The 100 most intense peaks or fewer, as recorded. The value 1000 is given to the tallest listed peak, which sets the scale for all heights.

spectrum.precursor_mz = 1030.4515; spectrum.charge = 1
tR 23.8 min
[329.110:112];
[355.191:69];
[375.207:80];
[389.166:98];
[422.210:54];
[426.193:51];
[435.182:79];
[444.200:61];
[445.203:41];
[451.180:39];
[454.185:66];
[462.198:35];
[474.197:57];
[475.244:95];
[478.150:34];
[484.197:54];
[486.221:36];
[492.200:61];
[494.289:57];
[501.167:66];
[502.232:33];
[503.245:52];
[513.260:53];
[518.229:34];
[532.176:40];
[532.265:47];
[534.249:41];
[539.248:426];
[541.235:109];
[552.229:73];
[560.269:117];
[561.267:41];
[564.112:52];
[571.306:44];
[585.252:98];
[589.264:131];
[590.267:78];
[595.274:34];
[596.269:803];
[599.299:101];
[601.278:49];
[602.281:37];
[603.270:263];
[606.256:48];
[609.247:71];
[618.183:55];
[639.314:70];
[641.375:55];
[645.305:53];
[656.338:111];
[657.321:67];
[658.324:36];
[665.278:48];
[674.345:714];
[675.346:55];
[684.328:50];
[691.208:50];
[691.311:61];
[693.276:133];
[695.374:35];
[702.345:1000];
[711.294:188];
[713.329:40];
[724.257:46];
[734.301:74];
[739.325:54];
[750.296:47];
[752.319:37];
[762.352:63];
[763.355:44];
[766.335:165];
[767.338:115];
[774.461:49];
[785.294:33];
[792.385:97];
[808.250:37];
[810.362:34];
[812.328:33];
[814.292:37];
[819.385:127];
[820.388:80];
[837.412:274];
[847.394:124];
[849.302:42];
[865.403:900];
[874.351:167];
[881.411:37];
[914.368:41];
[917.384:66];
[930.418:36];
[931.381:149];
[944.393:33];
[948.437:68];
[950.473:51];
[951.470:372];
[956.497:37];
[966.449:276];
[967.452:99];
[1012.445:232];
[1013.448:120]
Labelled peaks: 329.110 -> y2 | 539.248 -> y4 | 596.269 -> y5 | 711.294 -> y6 | 874.351 -> y7 | 931.381 -> y8 | 435.182 -> b4 | 492.200 -> b5 | 589.264 -> b6 | 702.345 -> b7 | 865.403 -> b8 | 475.244 -> y4-CH4SO | 532.265 -> y5-CH4SO | 693.276 -> y6-H2O | 810.362 -> y7-CH4SO | 474.197 -> b5-H2O | 684.328 -> b7-H2O | 847.394 -> b8-H2O | 561.267 -> a6 | 674.345 -> a7 | 837.412 -> a8 | 966.449 -> parent-CH4SO | 1012.445 -> parent-H2O | 590.267 -> b6 isotope | 675.346 -> a7 isotope | 967.452 -> parent-CH4SO isotope | 1013.448 -> parent-H2O isotope
Proposed peptide: VGYDGPIYM(+15.99)
Confidence: near certain, 99%
Formula: C47H67N9O15S; Calculated mass: 1029.4477 Da; Precursor mass error: -3.4 ppm; Intensity explained: 57%; Backbone bonds with an ion: 8 of 8; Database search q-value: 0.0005; From protein: Integrator complex subunit 11 (INTS11, Q5TA45); Order taken from the database: none

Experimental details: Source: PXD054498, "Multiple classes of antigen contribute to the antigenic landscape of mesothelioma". The origin of the sample is Homo sapiens. Conditions of this sample: material: pleural effusion cells; clinical group: epithelioid malignant pleural mesothelioma; extract: HLA class I peptides (W6/32 immunoprecipitation). No digest: the peptides were measured without adding a protease. The measurements were made on Bruker Daltonics timsTOF series.